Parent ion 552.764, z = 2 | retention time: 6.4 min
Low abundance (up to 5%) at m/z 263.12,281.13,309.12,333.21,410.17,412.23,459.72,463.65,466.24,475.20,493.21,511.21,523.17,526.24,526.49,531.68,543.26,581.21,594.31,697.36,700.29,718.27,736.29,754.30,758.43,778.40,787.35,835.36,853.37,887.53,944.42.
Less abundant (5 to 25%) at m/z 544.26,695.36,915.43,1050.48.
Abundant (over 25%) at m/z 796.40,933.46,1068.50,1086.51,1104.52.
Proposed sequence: (+42.01)-EHTTSSSVSK
Certainty: leaning, 75%
Next best: another sequence or form (doubtful, 25%)
Fragment annotation: 309.12 b2+, 333.21 y3+, 410.17 b3+, 493.21 b4-H2O+, 511.21 b4+, 594.31 y6+, 695.36 y7+, 754.30 b7-H2O+, 778.40 y8-H2O+, 796.40 y8+, 853.37 b8-H2O+, 933.46 y9+, 1104.52 parent+

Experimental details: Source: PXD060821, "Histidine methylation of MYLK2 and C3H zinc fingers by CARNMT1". The study's record names Caenorhabditis elegans and Homo sapiens. Experimental condition: strain: Flp-In T-REx 293 (HEK293-derived). The proteins underwent trypsin digestion. Measured on timsTOF Pro.